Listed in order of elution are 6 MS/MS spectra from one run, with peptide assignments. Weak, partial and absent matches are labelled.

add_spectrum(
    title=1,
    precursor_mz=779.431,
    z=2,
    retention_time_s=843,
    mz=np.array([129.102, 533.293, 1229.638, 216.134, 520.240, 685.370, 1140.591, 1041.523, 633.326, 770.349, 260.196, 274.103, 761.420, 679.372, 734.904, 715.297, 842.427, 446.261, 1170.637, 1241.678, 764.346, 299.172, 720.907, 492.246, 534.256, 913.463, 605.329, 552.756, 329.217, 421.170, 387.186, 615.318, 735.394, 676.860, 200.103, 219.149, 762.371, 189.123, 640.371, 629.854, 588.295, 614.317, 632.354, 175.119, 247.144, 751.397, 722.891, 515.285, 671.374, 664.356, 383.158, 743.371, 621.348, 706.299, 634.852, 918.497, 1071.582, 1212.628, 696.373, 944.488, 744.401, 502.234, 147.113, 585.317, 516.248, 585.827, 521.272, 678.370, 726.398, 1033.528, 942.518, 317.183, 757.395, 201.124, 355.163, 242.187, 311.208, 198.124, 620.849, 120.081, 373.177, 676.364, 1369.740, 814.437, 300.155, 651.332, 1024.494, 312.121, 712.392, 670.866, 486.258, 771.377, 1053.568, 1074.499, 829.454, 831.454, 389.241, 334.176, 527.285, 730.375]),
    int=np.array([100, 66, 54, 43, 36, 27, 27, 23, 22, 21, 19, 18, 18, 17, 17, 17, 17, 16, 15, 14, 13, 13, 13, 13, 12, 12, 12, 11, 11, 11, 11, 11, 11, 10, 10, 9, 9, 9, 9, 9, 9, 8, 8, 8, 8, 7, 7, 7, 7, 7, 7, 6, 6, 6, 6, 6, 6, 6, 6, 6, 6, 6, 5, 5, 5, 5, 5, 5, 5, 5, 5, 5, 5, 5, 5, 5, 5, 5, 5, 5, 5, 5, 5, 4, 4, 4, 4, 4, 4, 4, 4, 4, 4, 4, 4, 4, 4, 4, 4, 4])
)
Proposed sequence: not identified
Neutral mass: 1556.847 Da

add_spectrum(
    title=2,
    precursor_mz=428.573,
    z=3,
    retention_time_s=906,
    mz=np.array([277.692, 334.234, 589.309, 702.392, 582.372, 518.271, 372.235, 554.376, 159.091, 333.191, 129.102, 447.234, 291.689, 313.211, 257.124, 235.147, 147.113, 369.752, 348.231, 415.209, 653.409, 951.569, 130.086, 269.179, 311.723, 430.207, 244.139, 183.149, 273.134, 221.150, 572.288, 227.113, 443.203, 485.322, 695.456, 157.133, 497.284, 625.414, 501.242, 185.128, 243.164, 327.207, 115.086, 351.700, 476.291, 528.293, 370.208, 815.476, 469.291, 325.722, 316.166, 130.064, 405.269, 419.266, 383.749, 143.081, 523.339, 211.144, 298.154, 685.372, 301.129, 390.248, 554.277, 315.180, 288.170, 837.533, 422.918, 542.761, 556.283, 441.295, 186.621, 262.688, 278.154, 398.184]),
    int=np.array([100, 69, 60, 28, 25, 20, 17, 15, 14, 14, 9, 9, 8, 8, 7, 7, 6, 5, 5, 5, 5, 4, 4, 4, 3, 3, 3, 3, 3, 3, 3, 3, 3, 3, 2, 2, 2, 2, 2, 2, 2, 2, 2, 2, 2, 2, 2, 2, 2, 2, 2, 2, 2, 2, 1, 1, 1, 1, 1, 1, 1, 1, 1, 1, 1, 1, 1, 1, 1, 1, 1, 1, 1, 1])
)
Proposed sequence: no peptide assigned
Neutral mass: 1282.697 Da
Seems to contain ions of: SRKPIIAANWK, charge 3, m/z 428.59; its peaks: y1 = 147.113, b2 = 244.139, y2 = 333.191, b3 = 372.235, y3 = 447.234, b4 = 469.291, y4 = 518.271, b5 = 582.372, y5 = 589.309, b6 = 695.456, y6 = 702.392, y7 = 815.476, b8 = 837.533, b9 = 951.569

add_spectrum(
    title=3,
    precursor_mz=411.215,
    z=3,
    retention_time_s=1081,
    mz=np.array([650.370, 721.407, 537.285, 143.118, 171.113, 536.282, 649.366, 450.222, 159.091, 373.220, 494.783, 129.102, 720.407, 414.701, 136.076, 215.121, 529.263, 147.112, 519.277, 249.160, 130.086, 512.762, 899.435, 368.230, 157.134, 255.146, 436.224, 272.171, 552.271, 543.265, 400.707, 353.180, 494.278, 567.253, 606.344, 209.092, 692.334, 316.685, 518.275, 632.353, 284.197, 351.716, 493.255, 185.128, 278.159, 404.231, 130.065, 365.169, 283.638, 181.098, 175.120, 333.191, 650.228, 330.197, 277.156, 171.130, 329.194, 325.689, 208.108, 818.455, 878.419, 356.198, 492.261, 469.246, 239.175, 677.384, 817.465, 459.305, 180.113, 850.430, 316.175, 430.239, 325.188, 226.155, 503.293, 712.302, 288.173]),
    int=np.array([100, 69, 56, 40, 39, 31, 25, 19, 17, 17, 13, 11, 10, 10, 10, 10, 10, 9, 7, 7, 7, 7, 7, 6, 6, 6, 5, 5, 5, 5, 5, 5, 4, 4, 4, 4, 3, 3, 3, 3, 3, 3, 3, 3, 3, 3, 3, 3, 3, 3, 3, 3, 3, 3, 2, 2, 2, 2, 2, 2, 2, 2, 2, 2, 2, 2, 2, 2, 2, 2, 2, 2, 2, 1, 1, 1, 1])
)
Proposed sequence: no peptide assigned
Neutral mass: 1230.623 Da
Seems to contain ions of: VALYTPR, charge 2, m/z 410.24; its peaks: b2 = 171.113, y1 = 175.120, y2 = 272.171, b3 = 284.197, y3 = 373.220, y4 = 536.282, y5 = 649.366, y6 = 720.407

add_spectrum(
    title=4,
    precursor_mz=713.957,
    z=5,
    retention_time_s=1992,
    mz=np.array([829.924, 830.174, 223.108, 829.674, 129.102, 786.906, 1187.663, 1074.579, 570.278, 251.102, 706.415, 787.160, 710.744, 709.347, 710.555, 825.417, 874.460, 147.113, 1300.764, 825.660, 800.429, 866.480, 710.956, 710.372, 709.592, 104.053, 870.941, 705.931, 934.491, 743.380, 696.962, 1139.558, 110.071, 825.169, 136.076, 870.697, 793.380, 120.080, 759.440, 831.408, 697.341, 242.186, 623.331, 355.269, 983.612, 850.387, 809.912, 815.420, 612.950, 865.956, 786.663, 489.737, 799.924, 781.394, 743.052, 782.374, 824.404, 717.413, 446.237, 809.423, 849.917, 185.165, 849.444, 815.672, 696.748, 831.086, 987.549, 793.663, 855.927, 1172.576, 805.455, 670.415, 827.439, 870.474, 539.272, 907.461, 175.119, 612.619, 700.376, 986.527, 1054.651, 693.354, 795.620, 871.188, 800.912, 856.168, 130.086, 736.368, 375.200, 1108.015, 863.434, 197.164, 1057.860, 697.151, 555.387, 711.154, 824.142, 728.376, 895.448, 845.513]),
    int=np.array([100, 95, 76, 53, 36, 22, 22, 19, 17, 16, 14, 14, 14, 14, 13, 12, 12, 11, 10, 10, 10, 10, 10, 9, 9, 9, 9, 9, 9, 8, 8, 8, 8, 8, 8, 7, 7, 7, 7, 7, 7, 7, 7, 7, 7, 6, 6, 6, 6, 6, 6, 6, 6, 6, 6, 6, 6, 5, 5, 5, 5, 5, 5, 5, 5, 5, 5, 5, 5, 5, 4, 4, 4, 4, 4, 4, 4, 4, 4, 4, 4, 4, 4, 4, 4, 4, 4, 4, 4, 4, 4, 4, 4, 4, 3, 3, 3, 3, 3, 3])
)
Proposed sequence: unidentified
Neutral mass: 3564.749 Da

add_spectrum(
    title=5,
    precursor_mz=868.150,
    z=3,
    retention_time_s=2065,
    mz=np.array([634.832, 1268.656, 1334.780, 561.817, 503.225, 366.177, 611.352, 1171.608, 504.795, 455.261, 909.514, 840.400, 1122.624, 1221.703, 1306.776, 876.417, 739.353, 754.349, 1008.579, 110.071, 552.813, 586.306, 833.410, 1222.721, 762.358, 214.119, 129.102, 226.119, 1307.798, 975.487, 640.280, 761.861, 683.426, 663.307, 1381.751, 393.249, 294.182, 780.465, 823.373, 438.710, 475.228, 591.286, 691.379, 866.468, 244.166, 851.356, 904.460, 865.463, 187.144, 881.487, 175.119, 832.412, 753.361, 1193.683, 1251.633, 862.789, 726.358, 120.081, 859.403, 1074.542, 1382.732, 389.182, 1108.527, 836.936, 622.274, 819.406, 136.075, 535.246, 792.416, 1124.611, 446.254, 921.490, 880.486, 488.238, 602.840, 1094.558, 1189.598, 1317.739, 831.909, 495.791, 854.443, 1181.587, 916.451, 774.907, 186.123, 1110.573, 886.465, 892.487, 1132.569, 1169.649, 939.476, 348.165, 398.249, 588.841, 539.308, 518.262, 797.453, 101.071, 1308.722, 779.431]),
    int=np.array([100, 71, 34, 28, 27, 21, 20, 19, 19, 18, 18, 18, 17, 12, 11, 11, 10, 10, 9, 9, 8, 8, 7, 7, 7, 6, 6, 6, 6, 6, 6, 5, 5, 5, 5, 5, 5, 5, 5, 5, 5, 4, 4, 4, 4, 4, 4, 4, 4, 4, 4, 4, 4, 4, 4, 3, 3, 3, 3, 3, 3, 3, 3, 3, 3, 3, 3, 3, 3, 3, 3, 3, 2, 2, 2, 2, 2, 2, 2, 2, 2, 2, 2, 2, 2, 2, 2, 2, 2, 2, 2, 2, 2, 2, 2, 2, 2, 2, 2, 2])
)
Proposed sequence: QLRPLTAEVNVLPPVVHGSAMFAR (almost certain)
Calculated mass: 2601.4213 Da
Matched intensity: 65%
From protein: Polyribonucleotide nucleotidyltransferase (pnp, B2UNA9)
Protein positions: 322-345
Neutral mass: 2601.428 Da
Peak assignments: a1 = 101.071, immonium H = 110.071, immonium F = 120.081, y1 = 175.119, VN-CO internal = 186.123, VN internal = 214.119, PPV internal = 294.182, PPVV internal = 393.249, b3 = 398.249, y8²⁺ = 438.710, b8-H2O²⁺ = 446.254, b8²⁺ = 455.261, y9²⁺ = 488.238, b9-H2O²⁺ = 495.791, b9²⁺ = 504.795, b10-H2O²⁺ = 552.813, b10²⁺ = 561.817, y11²⁺ = 586.306, b11-NH3²⁺ = 602.840, b11²⁺ = 611.352, y12²⁺ = 634.832, y13²⁺ = 691.379, y7 = 739.353, b7 = 780.465, y8 = 876.417, b8-NH3 = 892.487, b8 = 909.514, y9 = 975.487, b9 = 1008.579, y10 = 1074.542, b10 = 1122.624, y11 = 1171.608, b11 = 1221.703, y12-NH3 = 1251.633, y12 = 1268.656, a12 = 1306.776, b12-NH3 = 1317.739, b12 = 1334.780, y13 = 1381.751

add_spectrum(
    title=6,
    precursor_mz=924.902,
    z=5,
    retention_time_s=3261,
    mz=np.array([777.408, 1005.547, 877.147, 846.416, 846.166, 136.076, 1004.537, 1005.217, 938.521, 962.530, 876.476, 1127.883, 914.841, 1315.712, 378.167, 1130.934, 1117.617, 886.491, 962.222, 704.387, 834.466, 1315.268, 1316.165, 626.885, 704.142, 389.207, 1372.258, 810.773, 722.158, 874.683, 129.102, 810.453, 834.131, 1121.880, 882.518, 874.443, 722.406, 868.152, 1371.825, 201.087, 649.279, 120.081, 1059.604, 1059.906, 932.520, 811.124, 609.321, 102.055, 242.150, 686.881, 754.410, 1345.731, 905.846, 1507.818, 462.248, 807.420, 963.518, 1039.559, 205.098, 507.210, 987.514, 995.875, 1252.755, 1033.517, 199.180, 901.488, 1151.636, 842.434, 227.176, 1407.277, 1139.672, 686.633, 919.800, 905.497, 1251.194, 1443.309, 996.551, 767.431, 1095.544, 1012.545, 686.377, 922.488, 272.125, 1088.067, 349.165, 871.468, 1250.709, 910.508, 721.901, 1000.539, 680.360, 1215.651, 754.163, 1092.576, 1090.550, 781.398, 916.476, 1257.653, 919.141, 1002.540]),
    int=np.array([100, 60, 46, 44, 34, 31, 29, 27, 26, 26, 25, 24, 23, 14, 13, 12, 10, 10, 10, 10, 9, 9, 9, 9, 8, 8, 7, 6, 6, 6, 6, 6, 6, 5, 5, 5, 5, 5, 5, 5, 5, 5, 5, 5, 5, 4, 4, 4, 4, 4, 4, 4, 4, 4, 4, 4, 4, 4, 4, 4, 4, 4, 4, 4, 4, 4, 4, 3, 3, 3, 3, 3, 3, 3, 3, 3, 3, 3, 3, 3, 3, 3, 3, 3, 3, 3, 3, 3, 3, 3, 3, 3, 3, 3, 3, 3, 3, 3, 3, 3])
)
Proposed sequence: no confident match
Neutral mass: 4619.474 Da

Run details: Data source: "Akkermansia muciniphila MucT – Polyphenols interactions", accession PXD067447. Sampled organism(s): Akkermansia muciniphila ATCC BAA-835. Sample details: strain: MucT (ATCC BAA-835); material: cells; medium: basal medium; treatment: vehicle control; time: 12 h. Peptides were produced with trypsin as the protease. The spectra come from Orbitrap Exploris 480, and fragmentation was by HCD.